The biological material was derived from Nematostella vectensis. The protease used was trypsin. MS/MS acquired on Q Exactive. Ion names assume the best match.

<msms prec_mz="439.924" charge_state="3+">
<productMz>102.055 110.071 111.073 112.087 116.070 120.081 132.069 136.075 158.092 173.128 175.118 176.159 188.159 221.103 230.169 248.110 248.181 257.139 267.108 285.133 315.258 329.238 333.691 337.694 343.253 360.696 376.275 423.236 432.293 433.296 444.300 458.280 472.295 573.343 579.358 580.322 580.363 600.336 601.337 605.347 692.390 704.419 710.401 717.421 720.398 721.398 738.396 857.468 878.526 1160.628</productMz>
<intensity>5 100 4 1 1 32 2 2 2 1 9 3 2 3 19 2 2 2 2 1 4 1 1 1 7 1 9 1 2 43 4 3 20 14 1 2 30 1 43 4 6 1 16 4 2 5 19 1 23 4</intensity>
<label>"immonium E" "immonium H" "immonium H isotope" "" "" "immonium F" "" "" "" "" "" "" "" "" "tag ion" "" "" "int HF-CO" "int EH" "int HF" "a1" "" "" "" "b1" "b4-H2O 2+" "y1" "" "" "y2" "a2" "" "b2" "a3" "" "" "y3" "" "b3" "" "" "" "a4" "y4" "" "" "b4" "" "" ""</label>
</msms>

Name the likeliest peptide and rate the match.
[TMT6plex]-IEEHFGK[TMT6plex]
ID confidence: 99%

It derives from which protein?
RNA helicase (NEMVEDRAFT_v1g89179, A7RPJ2), residues 409 to 415.